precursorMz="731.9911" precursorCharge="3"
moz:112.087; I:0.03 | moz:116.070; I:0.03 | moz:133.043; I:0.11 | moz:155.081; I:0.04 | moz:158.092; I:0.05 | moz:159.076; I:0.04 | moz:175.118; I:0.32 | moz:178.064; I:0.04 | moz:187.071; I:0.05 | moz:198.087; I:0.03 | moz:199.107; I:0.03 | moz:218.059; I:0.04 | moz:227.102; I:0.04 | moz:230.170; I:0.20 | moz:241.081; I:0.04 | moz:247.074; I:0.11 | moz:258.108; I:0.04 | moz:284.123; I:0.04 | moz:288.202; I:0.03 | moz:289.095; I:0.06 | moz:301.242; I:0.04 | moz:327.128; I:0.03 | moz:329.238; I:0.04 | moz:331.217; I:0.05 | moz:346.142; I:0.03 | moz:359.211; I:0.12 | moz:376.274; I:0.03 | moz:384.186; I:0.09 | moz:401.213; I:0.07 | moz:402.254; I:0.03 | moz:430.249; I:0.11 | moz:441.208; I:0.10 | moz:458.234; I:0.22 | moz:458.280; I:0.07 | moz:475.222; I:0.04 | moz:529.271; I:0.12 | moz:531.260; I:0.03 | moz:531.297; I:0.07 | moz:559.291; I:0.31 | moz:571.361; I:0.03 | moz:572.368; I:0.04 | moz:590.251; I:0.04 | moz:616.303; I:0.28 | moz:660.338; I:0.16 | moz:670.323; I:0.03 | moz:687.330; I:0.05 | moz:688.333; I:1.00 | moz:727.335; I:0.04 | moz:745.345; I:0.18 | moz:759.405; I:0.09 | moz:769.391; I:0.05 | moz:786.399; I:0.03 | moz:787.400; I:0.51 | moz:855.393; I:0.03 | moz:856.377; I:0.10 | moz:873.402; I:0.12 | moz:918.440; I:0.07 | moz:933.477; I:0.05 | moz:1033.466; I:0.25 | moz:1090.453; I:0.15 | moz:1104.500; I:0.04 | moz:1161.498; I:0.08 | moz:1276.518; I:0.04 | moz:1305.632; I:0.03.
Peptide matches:
* [+229.1629]-EAEEVMDAGC[+57.0215]QESAGPER, 99%
Intensity explained: 89%
Source protein: Ribonucleases P/MRP protein subunit POP1 (POP1, Q99575)
Location: 768-785
Species: Homo sapiens
Observed mass: 2192.951 Da
Order not shown by the fragments: G9-C10, P16-E17
Fragment matches: 112.087 [imm. R-NH3], 133.043 [imm. C(cam)], 155.081 [GP internal], 158.092 [y_1-NH3], 159.076 [SA internal], 175.118 [y_1], 187.071 [DA internal], 199.107 [PE-CO internal], 218.059 [GC[+57.0215] internal], 227.102 [PE internal], 230.170 [tag ion], 247.074 [MD internal], 258.108 [QE internal], 284.123 [GPE internal], 289.095 [C[+57.0215]Q internal], 331.217 [a_1], 346.142 [VMD internal], 359.211 [b_1], 384.186 [y_3-NH3], 401.213 [y_3], 402.254 [a_2], 430.249 [b_2], 441.208 [y_4-NH3], 458.234 [y_4], 529.271 [y_5], 531.297 [a_3], 559.291 [b_3], 616.303 [y_6], 660.338 [a_4], 670.323 [b_4-H2O], 688.333 [b_4], 727.335 [y_7-H2O], 745.345 [y_7], 759.405 [a_5], 769.391 [b_5-H2O], 787.400 [b_5], 855.393 [y_8-H2O], 856.377 [y_8-NH3], 873.402 [y_8], 918.440 [b_6], 1033.466 [b_7], 1090.453 [y_10], 1104.500 [b_8], 1161.498 [y_11], 1276.518 [y_12]

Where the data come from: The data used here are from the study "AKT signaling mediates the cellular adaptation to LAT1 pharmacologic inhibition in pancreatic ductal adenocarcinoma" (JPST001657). The origin of the sample is Homo sapiens. Experimental condition: strain: MIA PaCa-2; material: cells. Digestion: trypsin. The experiment used Q Exactive as its mass spectrometer.